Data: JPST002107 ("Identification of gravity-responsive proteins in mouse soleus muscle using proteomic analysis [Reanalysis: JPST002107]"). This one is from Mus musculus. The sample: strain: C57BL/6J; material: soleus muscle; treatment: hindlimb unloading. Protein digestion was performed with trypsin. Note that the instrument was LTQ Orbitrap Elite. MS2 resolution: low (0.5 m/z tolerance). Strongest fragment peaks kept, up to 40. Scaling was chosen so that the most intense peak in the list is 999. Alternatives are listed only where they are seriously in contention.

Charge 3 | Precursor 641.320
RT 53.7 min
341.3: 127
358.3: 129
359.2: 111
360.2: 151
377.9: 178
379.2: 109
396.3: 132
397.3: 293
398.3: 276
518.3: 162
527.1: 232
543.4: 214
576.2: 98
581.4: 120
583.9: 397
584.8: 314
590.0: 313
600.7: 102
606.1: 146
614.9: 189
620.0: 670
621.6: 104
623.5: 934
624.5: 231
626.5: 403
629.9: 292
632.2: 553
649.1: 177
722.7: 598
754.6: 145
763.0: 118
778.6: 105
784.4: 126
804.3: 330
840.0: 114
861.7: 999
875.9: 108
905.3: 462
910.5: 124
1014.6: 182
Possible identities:
* LSDYFPK[Carbamidomethyl]PYPNPEAAR (85%)
Mods: carbamidomethylation on K7; Monoisotopic mass: 1920.9370 Da; Backbone bonds with an ion: 9 of 15; Protein: Cytochrome c1, heme protein, mitochondrial (Cyc1, Q9D0M3); Position in protein: 171-186
Interpreted peaks: {"377.9": "y7^2", "543.4": "y5", "600.7": "y10^2", "626.5": "b5", "649.1": "y11^2", "722.7": "y12^2", "754.6": "y7", "804.3": "y13^2", "861.7": "y14^2", "905.3": "y15^2", "1014.6": "y9"}